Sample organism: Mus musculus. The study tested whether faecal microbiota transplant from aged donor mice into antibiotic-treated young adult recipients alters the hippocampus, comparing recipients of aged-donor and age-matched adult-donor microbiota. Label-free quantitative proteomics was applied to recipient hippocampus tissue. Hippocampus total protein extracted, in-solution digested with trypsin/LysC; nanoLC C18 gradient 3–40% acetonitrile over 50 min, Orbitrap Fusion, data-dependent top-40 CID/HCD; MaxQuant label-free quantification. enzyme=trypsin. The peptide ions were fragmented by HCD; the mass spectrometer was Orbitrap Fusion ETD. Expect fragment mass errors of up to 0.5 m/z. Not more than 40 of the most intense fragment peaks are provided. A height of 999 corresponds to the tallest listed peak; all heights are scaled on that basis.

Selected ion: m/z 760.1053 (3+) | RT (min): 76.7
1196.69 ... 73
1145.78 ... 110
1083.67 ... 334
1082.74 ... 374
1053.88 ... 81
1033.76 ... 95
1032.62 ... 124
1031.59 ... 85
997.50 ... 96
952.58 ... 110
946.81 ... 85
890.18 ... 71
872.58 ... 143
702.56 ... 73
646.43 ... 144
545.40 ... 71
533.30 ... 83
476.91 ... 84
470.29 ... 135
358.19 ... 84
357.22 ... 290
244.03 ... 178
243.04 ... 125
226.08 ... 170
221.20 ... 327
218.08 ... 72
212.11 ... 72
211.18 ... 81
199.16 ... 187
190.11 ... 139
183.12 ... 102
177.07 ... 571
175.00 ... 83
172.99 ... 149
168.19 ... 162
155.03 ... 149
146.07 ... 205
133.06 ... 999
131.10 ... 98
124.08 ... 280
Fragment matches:
* 172.99 = b1
* 476.91 = b8^2+
* 533.30 = y5
* 646.43 = y6
* 702.56 = b6
* 872.58 = y8
* 890.18 = y16^2+
* 946.81 = y17^2+
* 952.58 = b8
* 997.50 = y18^2+
* 1053.88 = y19^2+
* 1082.74 = y10
* 1196.69 = b10
Suggested sequence: [Carbamyl]-ELTLMALHMIPLILLTTSPK, 85%; else another sequence or form, 15%
Modifications: carbamylation on the N-terminus | Elemental formula: C104H180N24O28S2 | Calculated monoisotopic mass: 2277.2840 Da | Precursor mass error: +4.4 ppm | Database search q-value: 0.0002 | Observed mass: 2277.294 Da | Stretches of unproven order: M5-A6, L7-H8, M9-I10, P11-L12, T16-K20